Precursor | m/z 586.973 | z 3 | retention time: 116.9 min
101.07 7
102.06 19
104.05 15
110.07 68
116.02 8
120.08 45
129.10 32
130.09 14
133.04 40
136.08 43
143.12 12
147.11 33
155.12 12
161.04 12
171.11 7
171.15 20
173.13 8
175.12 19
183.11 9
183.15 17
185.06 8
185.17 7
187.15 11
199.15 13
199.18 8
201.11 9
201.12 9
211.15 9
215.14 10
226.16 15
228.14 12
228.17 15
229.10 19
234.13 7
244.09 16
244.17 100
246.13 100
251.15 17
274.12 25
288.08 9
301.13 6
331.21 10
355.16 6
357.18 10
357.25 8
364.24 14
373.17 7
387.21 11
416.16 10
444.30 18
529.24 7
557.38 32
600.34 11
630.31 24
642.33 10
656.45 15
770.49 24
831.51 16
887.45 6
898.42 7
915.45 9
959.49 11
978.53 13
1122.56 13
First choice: C(+57.02)LILHYDMLNELPK
Conf.: 99%
Modifications: carbamidomethylation on C1; Formula: C79H127N19O22S2; Theoretical neutral mass: 1757.8844 Da; Bond coverage: 10 of 13; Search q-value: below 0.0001; Organism: Candida albicans; Observed mass: 1757.897 Da; Order taken from the database: C1-L2, M8-L9, N10-E11
Identified fragments:
147.11 → y1
244.17 → y2
357.25 → y3
600.34 → y5
959.49 → y8
1122.56 → y9
630.31 → y10++
274.12 → b2
387.21 → b3
915.45 → b7
129.10 → y1-H2O
130.09 → y1-NH3
226.16 → y2-H2O
133.04 → a1
246.13 → a2
887.45 → a7
183.15 → LP-CO internal
211.15 → LP internal
228.14 → LN internal
244.09 → NE internal
251.15 → LH internal
301.13 → HY internal
357.18 → LNE internal
364.24 → ILH internal
416.16 → HYD internal
529.24 → LHYD internal
102.06 → imm. E
104.05 → imm. M
110.07 → imm. H
136.08 → imm. Y

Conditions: Sample species: Candida albicans. Experimental condition: material: isolated mitochondria; extract: FASP trypsin digest. Cleaved with trypsin. MS/MS on LTQ Orbitrap Elite, fragmentation by HCD.